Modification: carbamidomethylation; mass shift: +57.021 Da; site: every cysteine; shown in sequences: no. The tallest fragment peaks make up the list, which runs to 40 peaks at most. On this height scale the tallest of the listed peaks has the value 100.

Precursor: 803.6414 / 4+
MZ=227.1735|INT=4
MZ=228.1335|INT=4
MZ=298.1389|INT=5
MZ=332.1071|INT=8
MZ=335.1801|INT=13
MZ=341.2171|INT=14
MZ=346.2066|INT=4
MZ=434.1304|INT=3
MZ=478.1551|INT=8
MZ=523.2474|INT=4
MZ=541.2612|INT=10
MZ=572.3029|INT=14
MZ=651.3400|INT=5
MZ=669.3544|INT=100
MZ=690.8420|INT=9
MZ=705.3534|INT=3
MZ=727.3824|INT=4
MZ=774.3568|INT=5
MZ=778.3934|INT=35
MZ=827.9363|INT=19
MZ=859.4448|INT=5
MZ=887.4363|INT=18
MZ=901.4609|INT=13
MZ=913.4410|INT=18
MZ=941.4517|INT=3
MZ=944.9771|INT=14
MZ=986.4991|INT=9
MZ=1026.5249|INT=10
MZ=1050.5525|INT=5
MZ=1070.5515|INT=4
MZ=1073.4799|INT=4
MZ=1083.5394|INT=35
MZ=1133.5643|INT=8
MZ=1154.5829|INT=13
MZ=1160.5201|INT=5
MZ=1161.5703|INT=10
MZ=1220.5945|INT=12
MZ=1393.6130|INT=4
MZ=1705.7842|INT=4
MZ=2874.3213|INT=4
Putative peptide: LLNLDGTCADSYSFVFSRDPNGLPPEAQK
How sure: 90%
Modified residues: only the fixed ones; Formula: C141H215N37O47S; Calculated mass: 3210.5292 Da; Share of listed intensity explained: 52%; Cleavages seen: 11 of 28; Protein's organism: Homo sapiens; Measured neutral mass: 3210.536 Da; Residues whose order the peaks leave open: L4-D10, F14-V15, F16-D19, P20-L23, P25-E26, A27-K29
Peak labels:
227.1735  b2+
298.1389  PEA internal
335.1801  y6++
341.2171  b3+
346.2066  y3+
434.1304  DGTC internal
523.2474  PPEAQ internal
572.3029  y5+
651.3400  y6-H2O+
669.3544  y6+
778.3934  y14++
901.4609  y16++
944.9771  y17++
1050.5525  y10+
1073.4799  b10+
1160.5201  b11+
Likely co-fragmented peptide: LGGPEAGLGEYLFER (2+, m/z 804.41): b3+ 228.1335, y7+ 913.4410, y8+ 1026.5249, y9+ 1083.5394, y10+ 1154.5829

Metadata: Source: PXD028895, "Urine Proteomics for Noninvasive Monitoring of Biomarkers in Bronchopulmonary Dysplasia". Source species: Homo sapiens. Experimental condition: material: urine; time: within 72 hours of birth; extract: MStern Blotting tryptic digest. Peptides were produced with trypsin as the protease. Measured on Q Exactive (HCD).